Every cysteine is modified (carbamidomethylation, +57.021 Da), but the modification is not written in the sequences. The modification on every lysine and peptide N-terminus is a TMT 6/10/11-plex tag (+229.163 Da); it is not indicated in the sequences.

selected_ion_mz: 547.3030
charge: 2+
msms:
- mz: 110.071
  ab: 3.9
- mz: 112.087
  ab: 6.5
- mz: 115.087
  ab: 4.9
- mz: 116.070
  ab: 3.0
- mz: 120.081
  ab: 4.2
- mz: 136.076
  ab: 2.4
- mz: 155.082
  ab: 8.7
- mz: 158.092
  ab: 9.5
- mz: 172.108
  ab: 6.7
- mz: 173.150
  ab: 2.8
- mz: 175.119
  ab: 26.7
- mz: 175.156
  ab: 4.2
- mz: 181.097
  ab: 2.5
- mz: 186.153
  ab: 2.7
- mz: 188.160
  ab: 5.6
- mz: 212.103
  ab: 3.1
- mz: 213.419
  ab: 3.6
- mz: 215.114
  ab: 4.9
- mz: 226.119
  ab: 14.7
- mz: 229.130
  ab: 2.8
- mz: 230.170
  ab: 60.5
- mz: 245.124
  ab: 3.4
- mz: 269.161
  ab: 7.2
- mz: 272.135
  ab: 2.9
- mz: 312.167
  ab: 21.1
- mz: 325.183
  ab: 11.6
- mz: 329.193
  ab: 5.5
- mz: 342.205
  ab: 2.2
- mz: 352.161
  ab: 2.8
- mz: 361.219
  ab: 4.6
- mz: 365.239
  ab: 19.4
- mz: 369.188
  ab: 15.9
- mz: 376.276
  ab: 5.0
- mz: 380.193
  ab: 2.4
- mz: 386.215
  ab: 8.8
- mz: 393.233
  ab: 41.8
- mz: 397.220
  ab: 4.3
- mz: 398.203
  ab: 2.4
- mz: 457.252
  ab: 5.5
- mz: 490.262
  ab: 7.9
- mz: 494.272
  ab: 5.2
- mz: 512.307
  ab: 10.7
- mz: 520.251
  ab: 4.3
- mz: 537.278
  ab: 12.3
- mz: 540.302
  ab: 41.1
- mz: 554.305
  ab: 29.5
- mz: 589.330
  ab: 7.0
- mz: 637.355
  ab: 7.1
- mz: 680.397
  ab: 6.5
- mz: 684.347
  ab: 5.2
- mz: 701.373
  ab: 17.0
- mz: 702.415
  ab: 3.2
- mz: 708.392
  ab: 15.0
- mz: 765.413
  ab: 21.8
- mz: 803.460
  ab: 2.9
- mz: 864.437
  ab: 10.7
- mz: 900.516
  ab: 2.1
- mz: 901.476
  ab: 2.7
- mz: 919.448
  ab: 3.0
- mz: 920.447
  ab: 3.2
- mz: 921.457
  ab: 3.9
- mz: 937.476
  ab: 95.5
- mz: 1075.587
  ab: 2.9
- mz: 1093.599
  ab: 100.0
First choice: YFPAGPGR [0.99]
Modifications: only the fixed ones | Elemental formula: C49[13C]4H77N12[15N]O12 | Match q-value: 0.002 | From protein: Protein disulfide-isomerase A2 (PDIA2, Q13087) | Organism: Homo sapiens | Precursor neutral mass: 1092.591 Da
Identified fragments: y1 at 175.119 | y3 at 329.193 | y4 at 386.215 | y5 at 457.252 | y5²⁺ at 229.130 | y6 at 554.305 | y7 at 701.373 | b1 at 393.233 | b2 at 540.302 | b3 at 637.355 | b4 at 708.392 | b5 at 765.413 | y1-NH3 at 158.092 | y2-NH3 at 215.114 | y3-NH3 at 312.167 | y4-NH3 at 369.188 | y6-NH3 at 537.278 | y7-NH3 at 684.347 | b7-H2O at 901.476 | a1 at 365.239 | a2 at 512.307 | a4 at 680.397 | precursor at 1093.599 | int(GP) at 155.082 | int(GPG) at 212.103 | int(PAG) at 226.119 | int(PAGPG) at 380.193 | imm R-NH3 at 112.087 | imm F at 120.081 | imm Y at 136.076 | whole tag at 230.170

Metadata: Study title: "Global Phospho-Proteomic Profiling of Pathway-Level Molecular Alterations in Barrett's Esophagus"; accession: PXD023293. Species sampled: Homo sapiens. Sample details: material: esophageal biopsy; multiplexed: Barrett's esophagus, paired adjacent normal and non-Barrett's control biopsies. The digesting enzyme was trypsin. Mass spectrometer used: Q Exactive HF-X. Charge deconvolution was applied to those fragments whose charge was readable.